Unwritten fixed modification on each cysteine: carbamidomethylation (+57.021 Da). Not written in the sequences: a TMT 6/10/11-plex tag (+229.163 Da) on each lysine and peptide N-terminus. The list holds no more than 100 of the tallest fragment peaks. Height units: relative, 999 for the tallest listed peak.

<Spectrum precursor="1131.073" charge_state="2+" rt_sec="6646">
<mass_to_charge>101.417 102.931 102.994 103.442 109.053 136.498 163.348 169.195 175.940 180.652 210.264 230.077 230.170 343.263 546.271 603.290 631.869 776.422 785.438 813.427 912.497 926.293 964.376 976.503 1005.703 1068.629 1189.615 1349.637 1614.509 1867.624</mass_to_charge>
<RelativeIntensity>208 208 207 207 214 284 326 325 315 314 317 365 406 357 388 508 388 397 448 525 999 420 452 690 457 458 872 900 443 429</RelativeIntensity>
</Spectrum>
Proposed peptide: GDSGGPLVCGGVAEAVVTSGSR - 0.90
Modified residues: only the fixed ones
Elemental formula: C90[13C]4H158N27[15N]O34S
Explained intensity: 44%
Backbone bonds with an ion: 7 of 21
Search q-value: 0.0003
Species: Felis catus
Observed mass: 2260.131 Da
Ion assignments:
776.422 → y8
976.503 → y10
1189.615 → y13
1349.637 → y14
546.271 → b4
603.290 → b5
813.427 → b7
912.497 → b8
230.170 → intact tag

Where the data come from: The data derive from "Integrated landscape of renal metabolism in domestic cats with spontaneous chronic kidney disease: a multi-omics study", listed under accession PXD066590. Sample source (organism): Felis catus. Enzymatic digestion was performed using trypsin. Instrument = Orbitrap Fusion Lumos.